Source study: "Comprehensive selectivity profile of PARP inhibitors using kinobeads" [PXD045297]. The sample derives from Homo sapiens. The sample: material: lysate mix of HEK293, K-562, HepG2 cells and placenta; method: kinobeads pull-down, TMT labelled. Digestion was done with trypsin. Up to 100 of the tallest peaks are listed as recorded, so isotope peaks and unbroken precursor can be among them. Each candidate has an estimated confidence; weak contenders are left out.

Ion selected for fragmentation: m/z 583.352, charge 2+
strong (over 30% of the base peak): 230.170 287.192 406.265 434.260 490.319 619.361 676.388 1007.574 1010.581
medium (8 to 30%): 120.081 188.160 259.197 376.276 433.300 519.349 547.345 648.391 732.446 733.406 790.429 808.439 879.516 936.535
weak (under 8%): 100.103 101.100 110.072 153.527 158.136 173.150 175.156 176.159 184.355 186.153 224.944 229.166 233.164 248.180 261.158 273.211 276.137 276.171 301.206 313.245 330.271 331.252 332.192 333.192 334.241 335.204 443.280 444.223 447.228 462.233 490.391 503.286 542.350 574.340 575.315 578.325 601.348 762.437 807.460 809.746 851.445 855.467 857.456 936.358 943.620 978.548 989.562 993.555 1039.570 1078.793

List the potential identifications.
1. (tmt)-GFLEGGK(tmt) - confident

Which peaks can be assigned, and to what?
230.17,tag ion
490.32,y3
434.26,b2
287.19,b1
676.39,b4
406.27,a2
619.36,y4
547.35,b3
732.45,y5
376.28,y1
433.30,y2
519.35,a3
259.20,a1
879.52,y6
648.39,a4
733.41,b5
120.08,immonium F
790.43,b6
601.35,y4-H2O
261.16,internal-FL
233.16,internal-FL-CO
762.44,a6
447.23,internal-FLEG